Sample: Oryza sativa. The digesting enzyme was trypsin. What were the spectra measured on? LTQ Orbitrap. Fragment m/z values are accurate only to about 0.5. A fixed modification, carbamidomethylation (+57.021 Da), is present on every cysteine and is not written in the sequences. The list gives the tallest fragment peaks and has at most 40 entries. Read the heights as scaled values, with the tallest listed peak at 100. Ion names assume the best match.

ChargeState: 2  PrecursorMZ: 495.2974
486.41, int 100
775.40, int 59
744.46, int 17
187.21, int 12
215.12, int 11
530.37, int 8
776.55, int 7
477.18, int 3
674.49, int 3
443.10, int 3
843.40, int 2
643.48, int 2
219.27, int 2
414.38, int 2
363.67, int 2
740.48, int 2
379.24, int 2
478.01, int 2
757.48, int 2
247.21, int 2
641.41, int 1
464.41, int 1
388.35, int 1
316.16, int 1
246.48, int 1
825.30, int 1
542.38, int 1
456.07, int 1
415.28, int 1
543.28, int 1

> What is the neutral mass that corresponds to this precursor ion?
988.580 Da, i.e. (m/z − 1.00728) × 2.

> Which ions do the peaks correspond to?
674.49 [y6], 775.40 [y7], 215.12 [b2], 744.46 [b7], 843.40 [b8], 187.21 [a2], 486.41 [precursor-H2O²⁺], 776.55 [y7+i]

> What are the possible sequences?
TLTDTVLVK
ID confidence: 98%
Other possibilities: none found

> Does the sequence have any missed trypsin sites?
The peptide contains none.

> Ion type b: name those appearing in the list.
b2, b7 and b8.